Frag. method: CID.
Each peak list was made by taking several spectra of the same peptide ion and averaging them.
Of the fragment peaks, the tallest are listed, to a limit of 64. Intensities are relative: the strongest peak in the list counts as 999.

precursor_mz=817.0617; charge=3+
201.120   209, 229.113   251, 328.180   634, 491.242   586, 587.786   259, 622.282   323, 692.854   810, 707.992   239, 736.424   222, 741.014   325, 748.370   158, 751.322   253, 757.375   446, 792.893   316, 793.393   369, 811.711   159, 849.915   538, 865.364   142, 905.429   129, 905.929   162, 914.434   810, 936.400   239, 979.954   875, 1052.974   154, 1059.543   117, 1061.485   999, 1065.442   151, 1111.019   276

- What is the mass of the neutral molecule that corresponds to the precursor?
  2448.163 Da, i.e. (m/z − 1.00728) × 3.

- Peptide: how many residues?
  A total of 21 residues.

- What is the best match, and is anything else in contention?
  1. DIVYMENAEPIN(deam)GEHPEILHK (confidence 99%)

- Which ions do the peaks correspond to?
  736.424 is y6, 1059.543 is y9, 587.786 is y10++, 692.854 is y12++, 757.375 is y13++, 792.893 is y14++, 849.915 is y15++, 914.434 is y16++, 979.954 is y17++, 1061.485 is y18++, 707.992 is y18+++, 1111.019 is y19++, 741.014 is y19+++, 229.113 is b2, 328.180 is b3, 491.242 is b4, 622.282 is b5, 751.322 is b6, 865.364 is b7, 936.400 is b8, 1065.442 is b9, 748.370 is y13-H2O++, 905.429 is y16-H2O++, 905.929 is y16-NH3++, 1052.974 is y18-NH3++, 201.120 is a2, 793.393 is y14++ isotope